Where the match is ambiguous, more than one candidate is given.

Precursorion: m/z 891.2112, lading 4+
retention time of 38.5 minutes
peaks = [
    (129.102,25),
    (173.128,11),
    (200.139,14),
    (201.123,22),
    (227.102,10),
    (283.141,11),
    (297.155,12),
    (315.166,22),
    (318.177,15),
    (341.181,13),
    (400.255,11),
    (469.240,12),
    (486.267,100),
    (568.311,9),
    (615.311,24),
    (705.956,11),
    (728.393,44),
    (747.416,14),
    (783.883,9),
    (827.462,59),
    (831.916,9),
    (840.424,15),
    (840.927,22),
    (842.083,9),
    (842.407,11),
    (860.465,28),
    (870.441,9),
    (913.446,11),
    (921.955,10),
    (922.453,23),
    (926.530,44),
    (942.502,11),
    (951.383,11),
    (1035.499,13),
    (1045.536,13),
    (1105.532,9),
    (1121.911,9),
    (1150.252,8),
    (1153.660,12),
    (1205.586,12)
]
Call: LSNLNSLHEWEDKLYPEPDKNIVVLEPANGK - very strong
PTMs: none; Monoisotopic mass: 3560.8151 Da; Intensity explained: 79%; Cleavages seen: 15 of 30; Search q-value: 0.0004; Residues whose order the peaks leave open: N5-K13, P16-E17, P18-K20, N21-I22, P27-A28, N29-K31
Peak assignments:
129.102: y1-H2O
173.128: a2
201.123: b2
227.102: internal-PE
283.141: internal-PAN
297.155: b3-H2O
315.166: b3
318.177: y3
341.181: internal-PDK
469.240: y5-NH3
486.267: y5
568.311: internal-PDKNI
615.311: y6
728.393: y7
747.416: y14 2+
783.883: b13 2+
827.462: y8
831.916: b14-NH3 2+
840.424: b14 2+
840.927: b14 2+ iso1
860.465: y16 2+
913.446: b15-NH3 2+
921.955: b15 2+
926.530: y9
1045.536: y27 3+
1150.252: y30 3+
1153.660: y11

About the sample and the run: The enzyme used for digestion was trypsin. Instrument used: Orbitrap Fusion.